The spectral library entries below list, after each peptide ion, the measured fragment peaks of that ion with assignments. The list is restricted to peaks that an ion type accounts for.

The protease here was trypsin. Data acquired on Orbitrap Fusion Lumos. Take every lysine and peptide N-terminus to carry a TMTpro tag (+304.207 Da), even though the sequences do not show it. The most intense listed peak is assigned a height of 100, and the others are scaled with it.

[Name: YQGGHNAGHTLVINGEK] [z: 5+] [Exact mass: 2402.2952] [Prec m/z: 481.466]
# m/z  Relative  annotation
110.071  100  immonium H
252.109  12  int(GGH)
305.214  23  cleaved tag
380.167  8  int(QGGH)
424.221  34  b(5)++
451.319  40  y(1)+
516.763  26  b(7)++
545.273  93  b(8)++
596.336  12  b(2)+
613.803  9  b(9)++
653.356  10  b(3)+
710.381  49  b(4)+
770.404  6  b(12)++
1089.539  9  b(8)+
Posterior probability: 0.99

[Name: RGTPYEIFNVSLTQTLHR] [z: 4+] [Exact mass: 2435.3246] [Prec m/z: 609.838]
# m/z  Relative  annotation
120.080  28  immonium F
425.259  11  y(3)+
504.773  72  b(6)++
526.308  30  y(4)+
561.316  84  b(7)++
634.850  69  b(8)++
654.365  28  y(5)+
691.872  100  b(9)++
741.408  12  b(10)++
741.905  13  b(10)++ 13C
755.415  49  y(6)+
775.918  24  b(11)-H2O++
784.922  21  b(11)++
868.498  19  y(7)+
955.532  23  y(8)+
1008.544  17  b(6)+
Posterior probability: 0.99

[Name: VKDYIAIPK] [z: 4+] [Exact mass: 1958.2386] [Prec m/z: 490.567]
# m/z  Relative  annotation
136.076  23  immonium Y
274.690  41  y(2)++
305.214  20  cleaved tag
404.285  10  b(1)+
451.319  95  y(1)+
476.309  78  b(3)++
548.373  89  y(2)+
557.841  100  b(4)++
614.383  83  b(5)++
649.900  73  b(6)++
Posterior probability: 0.99

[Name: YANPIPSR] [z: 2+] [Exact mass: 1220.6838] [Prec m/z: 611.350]
# m/z  Relative  annotation
175.119  27  y(1)+
305.215  11  cleaved tag
342.177  54  y(3)-NH3+
359.203  46  y(3)+
440.282  13  a(1)+
468.278  29  b(1)+
539.314  23  b(2)+
552.315  5  y(5)-NH3+
569.339  23  y(5)+
653.357  100  b(3)+
666.358  16  y(6)-NH3+
683.381  10  y(6)+
750.411  9  b(4)+
754.424  13  y(7)+
835.500  7  a(5)+
863.492  11  b(5)+
Posterior probability: 0.99

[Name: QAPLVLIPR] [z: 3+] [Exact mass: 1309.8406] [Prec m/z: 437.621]
# m/z  Relative  annotation
175.119  6  y(1)+
227.175  3  int(LI)
255.144  20  y(2)-NH3+
272.171  18  y(2)+
305.213  4  cleaved tag
385.255  10  y(3)+
405.280  6  a(1)+
433.272  56  b(1)+
476.314  8  a(2)+
498.339  45  y(4)+
504.309  100  b(2)+
597.406  40  y(5)+
686.453  8  a(4)+
710.490  18  y(6)+
714.443  19  b(4)+
807.546  6  y(7)+
813.512  3  b(5)+
Posterior probability: 0.99